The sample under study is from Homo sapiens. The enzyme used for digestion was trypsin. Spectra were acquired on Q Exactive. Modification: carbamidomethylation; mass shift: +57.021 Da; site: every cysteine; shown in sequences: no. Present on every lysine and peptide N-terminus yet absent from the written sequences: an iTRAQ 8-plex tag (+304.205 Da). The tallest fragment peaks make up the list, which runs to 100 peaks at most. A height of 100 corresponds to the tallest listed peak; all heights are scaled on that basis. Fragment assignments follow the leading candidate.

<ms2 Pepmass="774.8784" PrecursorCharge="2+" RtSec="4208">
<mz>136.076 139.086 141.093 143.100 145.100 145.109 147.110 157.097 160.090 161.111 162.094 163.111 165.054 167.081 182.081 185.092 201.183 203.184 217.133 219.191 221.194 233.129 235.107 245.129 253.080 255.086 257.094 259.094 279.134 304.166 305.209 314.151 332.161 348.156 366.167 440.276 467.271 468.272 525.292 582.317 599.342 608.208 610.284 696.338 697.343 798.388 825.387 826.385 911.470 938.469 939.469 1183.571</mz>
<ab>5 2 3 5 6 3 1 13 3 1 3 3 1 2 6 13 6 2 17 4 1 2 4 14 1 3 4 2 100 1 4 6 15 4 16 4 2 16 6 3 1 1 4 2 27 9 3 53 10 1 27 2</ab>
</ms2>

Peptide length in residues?
Its length is 11 residues.

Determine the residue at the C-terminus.
Tyrosine, i.e. Y.

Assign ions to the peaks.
[(182.081, "y1"), (279.134, "y2"), (366.167, "y3"), (610.284, "y5"), (468.272, "b1"), (525.292, "b2"), (582.317, "b3"), (697.343, "b4"), (826.385, "b5"), (939.469, "b6"), (1183.571, "b8"), (348.156, "y3-H2O"), (440.276, "a1"), (798.388, "a5"), (911.470, "a6"), (157.097, "internal SP-CO"), (167.081, "internal SP-H2O"), (185.092, "internal SP"), (217.133, "internal PF-CO"), (235.107, "internal FS"), (245.129, "internal PF"), (314.151, "internal PFS-H2O"), (332.161, "internal PFS"), (136.076, "imm Y"), (305.209, "tag ion")]

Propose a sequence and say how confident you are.
1. YGGDEIPFSPY [high, 99%]

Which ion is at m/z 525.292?
The peak at m/z 525.292 is assigned to b2, which represents the first 2 residues (YG), charge 1+.

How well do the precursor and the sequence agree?
Referenced to the computed m/z of 774.8798, the error is -1.8 ppm.